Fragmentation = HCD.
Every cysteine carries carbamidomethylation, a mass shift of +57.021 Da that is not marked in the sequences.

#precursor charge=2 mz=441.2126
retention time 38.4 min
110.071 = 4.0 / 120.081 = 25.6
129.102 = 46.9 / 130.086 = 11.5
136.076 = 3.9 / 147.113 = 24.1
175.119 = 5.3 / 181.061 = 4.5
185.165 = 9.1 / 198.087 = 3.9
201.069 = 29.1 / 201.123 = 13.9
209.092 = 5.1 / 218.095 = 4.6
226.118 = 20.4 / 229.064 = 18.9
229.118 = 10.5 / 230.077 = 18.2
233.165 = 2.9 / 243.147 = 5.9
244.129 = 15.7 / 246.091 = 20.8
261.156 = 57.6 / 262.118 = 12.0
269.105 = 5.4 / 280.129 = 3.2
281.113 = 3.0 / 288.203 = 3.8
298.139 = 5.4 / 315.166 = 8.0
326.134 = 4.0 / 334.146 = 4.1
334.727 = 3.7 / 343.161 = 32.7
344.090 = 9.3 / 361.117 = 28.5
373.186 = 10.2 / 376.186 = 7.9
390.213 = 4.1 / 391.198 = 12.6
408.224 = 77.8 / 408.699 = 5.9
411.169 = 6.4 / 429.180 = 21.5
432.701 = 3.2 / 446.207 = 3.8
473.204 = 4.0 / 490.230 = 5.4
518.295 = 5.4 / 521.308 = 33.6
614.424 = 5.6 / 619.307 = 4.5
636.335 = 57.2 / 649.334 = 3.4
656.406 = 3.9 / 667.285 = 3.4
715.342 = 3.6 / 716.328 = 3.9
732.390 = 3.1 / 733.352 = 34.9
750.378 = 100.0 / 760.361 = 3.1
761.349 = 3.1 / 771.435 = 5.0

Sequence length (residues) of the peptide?
Peptide length = 7 residues.

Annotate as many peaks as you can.
147.11 -> y1 +K | 261.16 -> y2 +N | 408.22 -> y3 +F | 521.31 -> y4 +I | 636.34 -> y5 +D | 750.38 -> y6 +N | 246.09 -> b2 +MN | 361.12 -> b3 +D | 129.10 -> y1-H2O | 130.09 -> y1-NH3 | 243.15 -> y2-H2O | 244.13 -> y2-NH3 | 390.21 -> y3-H2O | 391.20 -> y3-NH3 | 619.31 -> y5-NH3 | 733.35 -> y6-NH3 | 229.06 -> b2-NH3 | 344.09 -> b3-NH3 | 218.10 -> a2 | 432.70 -> p-NH3++ | 201.12 -> int(DI-CO) | 229.12 -> int(DI) | 230.08 -> int(ND) | 262.12 -> int(FN) | 343.16 -> int(NDI) | 376.19 -> int(DIF) | 490.23 -> int(NDIF) | 120.08 -> Imm-F

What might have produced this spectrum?
MNDIFNK (confidence 99%)

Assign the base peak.
Peak m/z 750.378 -> y6: the last 6 residues (NDIFNK), charge 1+.

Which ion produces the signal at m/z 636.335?
Assignment for m/z 636.335: y5, i.e. the last 5 residues (DIFNK), charge 1+.

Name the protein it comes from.
Coatomer subunit beta (COPB1, P53618), residues 627 to 633.